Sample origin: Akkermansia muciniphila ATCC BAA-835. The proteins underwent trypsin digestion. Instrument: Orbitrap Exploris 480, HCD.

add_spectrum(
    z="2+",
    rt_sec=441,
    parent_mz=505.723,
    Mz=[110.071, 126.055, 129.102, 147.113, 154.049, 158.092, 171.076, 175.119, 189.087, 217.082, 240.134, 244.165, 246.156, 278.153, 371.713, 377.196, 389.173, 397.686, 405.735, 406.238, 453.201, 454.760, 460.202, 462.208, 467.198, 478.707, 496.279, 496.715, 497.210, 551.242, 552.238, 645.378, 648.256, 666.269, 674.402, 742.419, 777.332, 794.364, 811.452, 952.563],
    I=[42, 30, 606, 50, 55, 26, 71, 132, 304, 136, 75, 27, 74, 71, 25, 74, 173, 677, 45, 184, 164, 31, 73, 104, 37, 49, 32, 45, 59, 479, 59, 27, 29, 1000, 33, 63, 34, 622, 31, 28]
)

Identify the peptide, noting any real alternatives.
* SEKDC(pam)MAR (strong)

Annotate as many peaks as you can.
158.092: y_1-NH3; 175.119: y_1; 189.087: a_2; 217.082: b_2; 246.156: y_2; 377.196: y_3; 389.173: y_6-NH3(2+); 397.686: y_6(2+); 453.201: y_7-H2O(2+); 460.202: b_4; 462.208: y_7(2+); 496.715: parent-H2O(2+); 497.210: parent-NH3(2+); 551.242: y_4; 648.256: y_5-H2O; 666.269: y_5; 777.332: y_6-NH3; 794.364: y_6

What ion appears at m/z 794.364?
m/z 794.364 corresponds to y_6, i.e. the last 6 residues (KDCMAR), charge 1+.

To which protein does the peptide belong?
Tetratricopeptide repeat protein (Amuc_1443, B2UKZ2), residues 179 to 186.

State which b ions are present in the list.
b2 and b4.

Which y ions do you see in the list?
y1, y2, y3, y4, y5, y6 and y7.